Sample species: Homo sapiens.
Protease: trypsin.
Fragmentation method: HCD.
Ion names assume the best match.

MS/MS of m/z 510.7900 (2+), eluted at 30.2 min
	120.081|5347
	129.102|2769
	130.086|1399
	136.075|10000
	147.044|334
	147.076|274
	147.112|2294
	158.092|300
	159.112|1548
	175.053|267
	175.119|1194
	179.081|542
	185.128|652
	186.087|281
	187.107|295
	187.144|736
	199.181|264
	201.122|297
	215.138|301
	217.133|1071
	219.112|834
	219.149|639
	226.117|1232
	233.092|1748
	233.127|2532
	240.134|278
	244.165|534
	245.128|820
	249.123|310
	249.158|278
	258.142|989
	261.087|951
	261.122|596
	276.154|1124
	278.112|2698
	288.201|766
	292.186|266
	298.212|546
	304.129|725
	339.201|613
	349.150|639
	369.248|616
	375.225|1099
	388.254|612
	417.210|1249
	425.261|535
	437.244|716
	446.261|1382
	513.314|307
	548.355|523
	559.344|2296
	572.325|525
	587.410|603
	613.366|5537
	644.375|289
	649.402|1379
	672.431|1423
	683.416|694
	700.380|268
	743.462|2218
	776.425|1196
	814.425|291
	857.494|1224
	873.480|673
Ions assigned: Imm-Y (136.08), y1-18 (129.10), b2 (278.11), y5 (559.34), y1 (147.11), y7 (743.46), y6 (672.43), y1-17 (130.09), y4 (446.26), y8 (857.49), y2 (276.15), y3 (375.23), y2-18 (258.14), b2-17 (261.09), b3 (349.15), internal ALLA (369.25), internal ALL (298.21)
Suggested sequence: YNALLAVQ(+0.98)K
Confidence in the match: 0.99
PTMs: deamidation on Q8
Molecular formula: C47H77N11O14
Calculated mass: 1019.5651 Da
Precursor mass error: +0.3 ppm
Explained intensity: 45%
Protein: V-type proton ATPase subunit H (ATP6V1H, Q9UI12)
Position in protein: 450-458
Protein's organism: Homo sapiens
Measured neutral mass: 1019.565 Da
Residues the ladder does not order: none
Further peaks fit a co-eluting peptide: FPYPQIQK (2+, m/z 510.78): b2 (245.13), y3 (388.25), y5 (613.37), y6 (776.43), y7 (873.48)